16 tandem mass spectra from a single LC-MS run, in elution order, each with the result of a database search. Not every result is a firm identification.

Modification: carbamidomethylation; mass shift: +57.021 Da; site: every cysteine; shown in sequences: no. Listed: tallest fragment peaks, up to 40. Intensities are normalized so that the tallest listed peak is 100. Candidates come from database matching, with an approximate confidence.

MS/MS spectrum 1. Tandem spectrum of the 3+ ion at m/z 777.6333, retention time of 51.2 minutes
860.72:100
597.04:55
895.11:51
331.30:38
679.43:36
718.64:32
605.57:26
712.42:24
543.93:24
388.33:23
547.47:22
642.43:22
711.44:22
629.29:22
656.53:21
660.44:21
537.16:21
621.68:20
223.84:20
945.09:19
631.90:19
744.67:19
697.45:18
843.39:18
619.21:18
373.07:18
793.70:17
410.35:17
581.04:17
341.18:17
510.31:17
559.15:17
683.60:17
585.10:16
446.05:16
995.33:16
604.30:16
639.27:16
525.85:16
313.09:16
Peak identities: 860.72 y_15^2+, 597.04 y_16-H3PO4^3+, 895.11 y_16-H3PO4^2+, 331.30 y_2, 712.42 b_13-H2O^2+, 388.33 y_6^2+, 629.29 y_5-NH3, 660.44 y_11^2+, 223.84 y_3^2+, 631.90 y_10^2+, 843.39 b_15^2+, 510.31 y_8^2+, 446.05 y_3 or y_7^2+, 995.33 b_9-NH3 or y_18-H3PO4^2+, 313.09 b_3-H2O or y_2-H2O
Ranking:
1) ENSNS(+79.97)PSSEGNEEDEAEDRR, probability 80%
2) ENS(+79.97)NSPSSEGNEEDEAEDRR, probability 10%
Source protein: Protein BNI1 (BNI1, P41832)

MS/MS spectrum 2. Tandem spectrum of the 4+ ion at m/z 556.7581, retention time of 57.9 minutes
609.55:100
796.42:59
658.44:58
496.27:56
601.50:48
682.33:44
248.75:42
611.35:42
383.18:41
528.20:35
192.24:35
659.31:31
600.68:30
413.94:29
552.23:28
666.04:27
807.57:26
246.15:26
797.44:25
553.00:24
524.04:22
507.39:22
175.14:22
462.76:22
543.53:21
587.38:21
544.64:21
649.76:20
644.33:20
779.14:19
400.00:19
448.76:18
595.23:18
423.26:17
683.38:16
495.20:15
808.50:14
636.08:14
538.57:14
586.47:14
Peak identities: 609.55 b_11-H3PO4^2+, 796.42 y_7, 658.44 b_11^2+, 496.27 y_4, 601.50 b_10^2+, 682.33 y_6, 248.75 y_4^2+, 611.35 y_5, 383.18 y_3, 192.24 y_3^2+, 413.94 b_8-H3PO4^2+, 666.04 b_12-H3PO4^2+, 807.57 b_14^2+, 246.15 y_2, 797.44 y_7 isotope, 175.14 y_1, 462.76 b_8^2+, 683.38 y_6 isotope, 495.20 b_9-H3PO4^2+
Ranking:
1) RTSSTSS(+79.97)HYNNINADLHAR, probability 25%
2) RTSSTS(+79.97)SHYNNINADLHAR, probability 25%
3) RTS(+79.97)STSSHYNNINADLHAR, probability 15%
4) RTSST(+79.97)SSHYNNINADLHAR, probability 10%

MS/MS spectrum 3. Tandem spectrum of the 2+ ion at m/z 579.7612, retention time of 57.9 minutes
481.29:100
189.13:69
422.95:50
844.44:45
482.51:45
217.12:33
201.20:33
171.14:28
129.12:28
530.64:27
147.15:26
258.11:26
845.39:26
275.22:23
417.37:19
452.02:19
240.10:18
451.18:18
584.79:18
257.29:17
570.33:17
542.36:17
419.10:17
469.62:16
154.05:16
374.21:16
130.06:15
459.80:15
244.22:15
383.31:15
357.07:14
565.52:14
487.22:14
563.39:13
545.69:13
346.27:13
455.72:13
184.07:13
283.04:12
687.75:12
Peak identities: 189.13 a_2, 422.95 y_9-H3PO4^2+ or b_4-H2O, 844.44 y_9-H3PO4, 217.12 b_2, 129.12 y_1-H2O, 147.15 y_1, 258.11 y_2-NH3, 845.39 y_9-H3PO4 isotope, 275.22 y_2, 374.21 y_3, 487.22 b_6-H3PO4 or y_4
Ranking:
1) SEGS(+79.97)GSSLVQK, probability 65%
2) SEGSGS(+79.97)SLVQK, probability 20%
3) SEGSGSS(+79.97)LVQK, probability 10%
Source protein: DNA-directed RNA polymerase III subunit RPC4 (RPC53, P25441)

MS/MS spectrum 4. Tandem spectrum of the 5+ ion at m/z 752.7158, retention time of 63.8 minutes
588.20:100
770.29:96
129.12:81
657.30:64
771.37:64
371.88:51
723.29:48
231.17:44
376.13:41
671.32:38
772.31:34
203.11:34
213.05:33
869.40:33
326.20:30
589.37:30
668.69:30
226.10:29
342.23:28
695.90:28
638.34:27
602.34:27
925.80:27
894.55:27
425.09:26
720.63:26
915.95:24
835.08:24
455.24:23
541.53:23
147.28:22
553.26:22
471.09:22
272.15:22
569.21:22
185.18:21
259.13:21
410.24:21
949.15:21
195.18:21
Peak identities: 588.20 y_5, 770.29 b_7, 129.12 y_1-H2O, 657.30 b_6, 723.29 y_13-H3PO4^2+, 376.13 y_3, 671.32 y_6-H3PO4, 203.11 b_2, 869.40 b_8, 589.37 y_5 isotope, 925.80 b_24^3+
Ranking:
1) SDNKPDIVEEETEENKEDDSNNDKEST(+79.97)PDNDK, probability 55%
2) SDNKPDIVEEETEENKEDDSNNDKES(+79.97)TPDNDK, probability 20%
3) SDNKPDIVEEETEENKEDDS(+79.97)NNDKESTPDNDK, probability 15%
Source protein: Serine/threonine-protein kinase HRK1 (HRK1, Q08732)

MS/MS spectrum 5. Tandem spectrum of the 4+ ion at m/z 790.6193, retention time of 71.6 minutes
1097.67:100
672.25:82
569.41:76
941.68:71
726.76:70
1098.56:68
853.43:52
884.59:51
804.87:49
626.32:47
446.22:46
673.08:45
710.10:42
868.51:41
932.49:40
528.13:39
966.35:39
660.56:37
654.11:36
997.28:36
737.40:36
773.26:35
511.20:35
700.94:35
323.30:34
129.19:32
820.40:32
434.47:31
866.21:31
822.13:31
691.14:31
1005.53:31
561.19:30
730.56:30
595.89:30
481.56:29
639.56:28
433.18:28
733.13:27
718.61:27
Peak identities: 1097.67 y_20^2+, 941.68 y_17^2+ or b_17^2+, 884.59 y_16^2+, 868.51 b_8-H3PO4, 932.49 y_7, 966.35 b_8, 511.20 b_5-H3PO4, 129.19 a_1, 1005.53 y_18^2+, 561.19 y_15^3+, 639.56 b_11^2+ or y_11^2+
Ranking:
1) RS(+79.97)PSTPIM(+15.99)PSQNSNNSSSTSAIRPNNYR, probability 50%
2) RSPST(+79.97)PIM(+15.99)PSQNSNNSSSTSAIRPNNYR, probability 25%
3) RSPS(+79.97)TPIM(+15.99)PSQNSNNSSSTSAIRPNNYR, probability 10%
Source protein: Flippase kinase 1 (FPK1, P53739)

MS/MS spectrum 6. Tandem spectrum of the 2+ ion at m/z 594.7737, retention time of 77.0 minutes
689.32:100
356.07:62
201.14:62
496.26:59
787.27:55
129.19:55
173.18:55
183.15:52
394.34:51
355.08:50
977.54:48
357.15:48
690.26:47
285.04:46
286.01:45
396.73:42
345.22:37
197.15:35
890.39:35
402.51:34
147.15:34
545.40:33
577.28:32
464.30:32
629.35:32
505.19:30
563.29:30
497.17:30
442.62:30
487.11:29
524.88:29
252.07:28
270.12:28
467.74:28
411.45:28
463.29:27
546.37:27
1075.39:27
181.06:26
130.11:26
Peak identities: 689.32 y_6-H3PO4, 201.14 b_2, 787.27 y_6, 129.19 y_1-H2O, 173.18 a_2, 183.15 b_2-H2O, 394.34 y_6^2+, 977.54 y_9-H3PO4, 690.26 y_5, 345.22 y_6-H3PO4^2+, 890.39 y_8-H3PO4, 147.15 y_1, 464.30 y_4-H3PO4, 270.12 b_3-H2O, 1075.39 y_9
Ranking:
1) ISSNPQSFT(+79.97)K, probability 65%
2) ISSNPQS(+79.97)FTK, probability 30%
Source protein: Casein kinase I homolog 3 (YCK3, P39962)

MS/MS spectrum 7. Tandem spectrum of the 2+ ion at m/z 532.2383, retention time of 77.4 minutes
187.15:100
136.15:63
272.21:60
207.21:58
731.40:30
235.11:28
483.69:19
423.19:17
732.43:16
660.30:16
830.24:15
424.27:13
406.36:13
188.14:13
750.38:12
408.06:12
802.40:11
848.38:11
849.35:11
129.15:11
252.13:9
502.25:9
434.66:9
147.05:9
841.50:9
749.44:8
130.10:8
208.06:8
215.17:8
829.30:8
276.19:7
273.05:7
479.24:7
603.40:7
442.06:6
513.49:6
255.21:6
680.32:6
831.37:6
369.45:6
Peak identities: 272.21 y_2, 207.21 a_2, 731.40 y_7-H3PO4, 235.11 b_2, 483.69 precursor-H3PO4^2+, 732.43 y_7-H3PO4 isotope, 660.30 y_6-H3PO4, 406.36 y_7-H2O^2+, 802.40 y_8-H3PO4, 502.25 y_4-H3PO4, 829.30 y_7, 603.40 y_5-H3PO4, 255.21 y_2-NH3
Ranking:
1) YAAGTFT(+79.97)PR, probability 85%
2) YAAGT(+79.97)FTPR, probability 10%
Calculated mass: 1062.4536 Da
Matched intensity: 41%
Source protein: Metallothionein expression activator (ACE2, P21192)
Residues whose order the peaks leave open: Y1-A2, A3-T7, P8-R9

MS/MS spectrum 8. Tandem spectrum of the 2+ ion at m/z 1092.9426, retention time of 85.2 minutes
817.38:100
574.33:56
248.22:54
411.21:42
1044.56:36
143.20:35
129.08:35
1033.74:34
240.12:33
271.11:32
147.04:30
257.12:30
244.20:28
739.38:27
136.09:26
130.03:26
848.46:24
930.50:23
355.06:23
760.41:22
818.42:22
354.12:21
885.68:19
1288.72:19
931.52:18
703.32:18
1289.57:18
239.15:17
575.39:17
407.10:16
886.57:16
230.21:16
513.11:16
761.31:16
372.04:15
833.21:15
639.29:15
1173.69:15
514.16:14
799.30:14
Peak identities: 817.38 y_7, 574.33 y_4, 248.22 y_2, 411.21 y_3, 1044.56 y_9, 143.20 b_2, 129.08 y_1-H2O, 271.11 b_3, 147.04 y_1, 136.09 immonium Y, 930.50 y_8, 760.41 y_6, 818.42 y_7 isotope, 1288.72 y_11, 703.32 y_5, 1289.57 y_11 isotope, 575.39 y_4 isotope, 230.21 y_2-H2O, 1173.69 y_10, 799.30 b_8-H3PO4
Ranking:
1) AAQQDSS(+79.97)EDENIGGEYYTK, probability 55%
2) AAQQDS(+79.97)SEDENIGGEYYTK, probability 45%
Source protein: Ubiquitin carboxyl-terminal hydrolase 1 (UBP1, P25037)

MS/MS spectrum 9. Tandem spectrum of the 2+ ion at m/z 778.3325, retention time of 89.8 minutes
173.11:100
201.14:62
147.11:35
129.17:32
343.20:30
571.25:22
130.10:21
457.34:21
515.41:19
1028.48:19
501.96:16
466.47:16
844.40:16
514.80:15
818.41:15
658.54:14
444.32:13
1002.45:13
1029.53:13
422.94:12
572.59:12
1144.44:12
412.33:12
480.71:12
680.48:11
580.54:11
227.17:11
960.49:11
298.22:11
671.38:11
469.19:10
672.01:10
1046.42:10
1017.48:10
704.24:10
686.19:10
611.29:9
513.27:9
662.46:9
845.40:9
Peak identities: 173.11 a_2, 201.14 b_2, 147.11 y_1, 129.17 y_1-H2O, 343.20 y_3, 515.41 y_9-H3PO4^2+, 1028.48 b_9-H2O, 1144.44 y_10-H3PO4, 412.33 y_4-H3PO4, 480.71 y_8^2+, 960.49 y_8, 1046.42 b_9, 611.29 y_5, 513.27 y_5-H3PO4
Ranking:
1) SLLDS(+79.97)PHDTS(+79.97)PVK, probability 80%
2) SLLDS(+79.97)PHDT(+79.97)SPVK, probability 20%
Source protein: Metallothionein expression activator (ACE2, P21192)

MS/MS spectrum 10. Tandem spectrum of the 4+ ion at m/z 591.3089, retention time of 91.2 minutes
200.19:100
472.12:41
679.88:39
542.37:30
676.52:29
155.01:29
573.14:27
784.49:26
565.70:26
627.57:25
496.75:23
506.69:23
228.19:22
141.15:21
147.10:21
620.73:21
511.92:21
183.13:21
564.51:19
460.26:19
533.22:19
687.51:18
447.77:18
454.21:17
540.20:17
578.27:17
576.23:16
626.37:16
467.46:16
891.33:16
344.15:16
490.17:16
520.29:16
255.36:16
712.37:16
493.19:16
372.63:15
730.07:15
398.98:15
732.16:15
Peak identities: 200.19 a_2, 679.88 y_20-H3PO4^3+, 542.37 b_11-H2O^2+, 784.49 y_7, 228.19 b_2, 147.10 y_1, 460.26 y_4, 687.51 y_6, 344.15 a_4 or y_6^2+, 398.98 b_8^2+
Ranking:
1) NISGISHSAPHS(+79.97)PVNPNISLIK, probability 55%
2) NISGISHS(+79.97)APHSPVNPNISLIK, probability 15%
3) NIS(+79.97)GISHSAPHSPVNPNISLIK, probability 10%
4) NISGIS(+79.97)HSAPHSPVNPNISLIK, probability 10%
Source protein: DNA damage-responsive transcriptional repressor RPH1 (RPH1, P39956)

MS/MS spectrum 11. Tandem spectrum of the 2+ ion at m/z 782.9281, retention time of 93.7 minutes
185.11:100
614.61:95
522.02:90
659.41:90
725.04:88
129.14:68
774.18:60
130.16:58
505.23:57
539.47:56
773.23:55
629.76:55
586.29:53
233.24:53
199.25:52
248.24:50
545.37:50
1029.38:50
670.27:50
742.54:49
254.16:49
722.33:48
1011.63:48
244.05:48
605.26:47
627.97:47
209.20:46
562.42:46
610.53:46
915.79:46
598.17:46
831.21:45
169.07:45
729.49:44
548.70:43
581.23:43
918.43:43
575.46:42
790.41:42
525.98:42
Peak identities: 659.41 y_6, 129.14 y_1-H2O, 774.18 precursor-H2O^2+, 539.47 b_5, 248.24 y_2, 209.20 b_2-NH3, 562.42 y_5, 610.53 b_12-H3PO4^2+
Ranking:
1) KPVLTS(+79.97)SLPNLSTK, probability 45%
2) KPVLTSS(+79.97)LPNLSTK, probability 35%
3) KPVLT(+79.97)SSLPNLSTK, probability 5%
Source protein: GTPase-activating protein BEM3 (BEM3, P32873)

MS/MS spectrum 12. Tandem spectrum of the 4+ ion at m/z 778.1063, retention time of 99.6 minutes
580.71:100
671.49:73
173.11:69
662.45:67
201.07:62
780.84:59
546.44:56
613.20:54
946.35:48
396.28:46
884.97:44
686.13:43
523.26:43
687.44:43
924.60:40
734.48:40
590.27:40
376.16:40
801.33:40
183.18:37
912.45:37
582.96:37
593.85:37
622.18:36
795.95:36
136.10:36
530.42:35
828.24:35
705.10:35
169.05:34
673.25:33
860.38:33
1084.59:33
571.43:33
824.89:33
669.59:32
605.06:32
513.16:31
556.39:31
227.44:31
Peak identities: 546.44 b_9^2+, 884.97 y_17^2+, 686.13 y_5, 523.26 y_4, 376.16 y_3, 801.33 y_6, 136.10 immonium Y
Ranking:
1) RRSDNT(+79.97)LPASYPLNAEAGGNGSDYFSNR, probability 40%
2) RRS(+79.97)DNTLPASYPLNAEAGGNGSDYFSNR, probability 35%
3) RRSDNTLPAS(+79.97)YPLNAEAGGNGSDYFSNR, probability 10%
Source protein: Serine/threonine-protein phosphatase PP-Z2 (PPZ2, P33329)

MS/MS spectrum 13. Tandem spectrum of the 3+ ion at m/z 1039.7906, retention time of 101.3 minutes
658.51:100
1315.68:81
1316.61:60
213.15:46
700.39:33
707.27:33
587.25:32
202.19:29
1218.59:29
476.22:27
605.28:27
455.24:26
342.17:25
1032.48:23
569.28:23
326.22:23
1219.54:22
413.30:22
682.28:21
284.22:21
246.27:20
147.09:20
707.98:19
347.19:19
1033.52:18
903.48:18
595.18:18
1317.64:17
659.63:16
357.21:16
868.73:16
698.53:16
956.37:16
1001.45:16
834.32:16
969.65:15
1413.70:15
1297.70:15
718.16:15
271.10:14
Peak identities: 658.51 y_12-H3PO4^2+, 1315.68 y_12-H3PO4, 700.39 b_15-H2O^2+ or b_8-H2O, 707.27 y_12^2+, 587.25 b_7-H2O, 202.19 b_2, 1218.59 y_11-H3PO4, 476.22 y_4, 605.28 y_5 or b_7, 342.17 b_4-H2O, 1032.48 y_9-H3PO4, 1219.54 y_11-H3PO4 isotope, 246.27 y_2, 147.09 y_1, 347.19 y_3, 1033.52 y_9-H3PO4 isotope, 903.48 y_8-H3PO4, 956.37 y_17-NH3^2+ or y_17-H2O^2+, 1001.45 y_8, 834.32 y_7, 1413.70 y_12, 271.10 b_3-H2O
Ranking:
1) NSSATGSIGSETPDLEGTPGEES(+79.97)TQEETVK, probability 80%
2) NSSATGSIGSETPDLEGTPGEEST(+79.97)QEETVK, probability 10%
Source protein: Binder of USO1 and GRH1 protein 1 (BUG1, Q12191)

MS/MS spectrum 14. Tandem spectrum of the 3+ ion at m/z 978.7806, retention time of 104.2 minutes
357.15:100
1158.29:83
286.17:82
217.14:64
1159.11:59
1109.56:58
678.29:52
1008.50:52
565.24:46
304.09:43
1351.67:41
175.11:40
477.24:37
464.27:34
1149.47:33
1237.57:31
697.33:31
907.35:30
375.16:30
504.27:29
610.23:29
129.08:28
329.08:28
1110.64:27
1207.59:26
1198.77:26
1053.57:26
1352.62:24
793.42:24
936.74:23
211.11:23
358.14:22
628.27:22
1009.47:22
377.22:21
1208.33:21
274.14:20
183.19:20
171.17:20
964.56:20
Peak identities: 357.15 b_4-H2O, 1158.29 y_22-H3PO4^2+ or y_21^2+, 286.17 b_3-H2O, 217.14 b_2, 1109.56 y_10, 678.29 y_6, 1008.50 y_9, 565.24 y_5, 304.09 b_3, 1351.67 y_12, 175.11 y_1, 464.27 y_4, 1149.47 b_11, 1237.57 y_11, 907.35 y_8, 375.16 b_4, 504.27 b_5-H2O, 1110.64 y_10 isotope, 1352.62 y_12 isotope, 793.42 y_7, 358.14 b_4-H2O isotope, 1009.47 y_9 isotope, 377.22 y_3
Ranking:
1) TDSAFPLSSKDS(+79.97)PGINQTTNDITSSDR, probability 90%
2) TDSAFPLSS(+79.97)KDSPGINQTTNDITSSDR, probability 5%
Calculated mass: 2933.2928 Da
Matched intensity: 68%
Source protein: Histidine permease (HIP1, P06775)
Residues whose order the peaks leave open: T1-D2, F5-D11, S12-I15, S25-D26

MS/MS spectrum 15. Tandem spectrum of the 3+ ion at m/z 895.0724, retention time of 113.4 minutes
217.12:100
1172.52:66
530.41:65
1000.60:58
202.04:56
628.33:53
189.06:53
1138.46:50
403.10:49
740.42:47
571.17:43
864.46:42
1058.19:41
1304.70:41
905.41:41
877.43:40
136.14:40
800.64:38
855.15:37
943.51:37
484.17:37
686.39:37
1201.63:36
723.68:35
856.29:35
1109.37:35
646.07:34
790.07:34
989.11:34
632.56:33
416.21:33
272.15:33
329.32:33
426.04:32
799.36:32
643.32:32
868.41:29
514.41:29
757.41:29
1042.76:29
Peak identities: 217.12 b_2, 1172.52 y_11-H3PO4, 530.41 y_5-H3PO4, 1000.60 b_10, 628.33 y_5, 189.06 a_2, 403.10 b_4, 686.39 b_7, 1201.63 b_12, 416.21 y_4-H3PO4, 329.32 y_3-H3PO4, 799.36 b_8 or y_14^2+, 868.41 b_9-H2O, 514.41 y_4, 757.41 y_7-H3PO4
Ranking:
1) SEADPEGLSNSNIVNDADNINSIS(+79.97)K, probability 75%
2) SEADPEGLSNSNIVNDADNINS(+79.97)ISK, probability 25%
Source protein: Inositol hexakisphosphate and diphosphoinositol-pentakisphosphate kinase (VIP1, Q06685)

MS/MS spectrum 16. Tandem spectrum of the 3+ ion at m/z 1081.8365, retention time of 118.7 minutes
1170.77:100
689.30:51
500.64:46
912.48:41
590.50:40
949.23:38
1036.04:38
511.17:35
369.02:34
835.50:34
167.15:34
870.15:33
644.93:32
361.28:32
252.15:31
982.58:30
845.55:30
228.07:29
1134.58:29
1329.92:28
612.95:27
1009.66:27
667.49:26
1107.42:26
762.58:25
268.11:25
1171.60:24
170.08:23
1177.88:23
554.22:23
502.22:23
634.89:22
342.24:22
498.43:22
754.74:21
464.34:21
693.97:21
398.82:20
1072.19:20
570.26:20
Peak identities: 1170.77 y_11, 689.30 b_7 or y_6, 870.15 y_17-H3PO4^2+, 361.28 y_3, 1171.60 y_11 isotope, 754.74 b_14^2+
Ranking:
1) KGSGEDDEEETETTPTS(+79.97)TVPVATIAQETLK, probability 20%
2) KGSGEDDEEETETT(+79.97)PTSTVPVATIAQETLK, probability 20%
3) KGSGEDDEEETETTPTST(+79.97)VPVATIAQETLK, probability 15%
4) KGSGEDDEEETETTPT(+79.97)STVPVATIAQETLK, probability 10%

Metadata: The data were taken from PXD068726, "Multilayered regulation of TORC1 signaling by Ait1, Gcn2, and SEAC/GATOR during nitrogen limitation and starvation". Sample source (organism): Saccharomyces cerevisiae. Protease: trypsin. Instrument of acquisition: Orbitrap Fusion Lumos. MS2 resolution: low (0.5 m/z tolerance).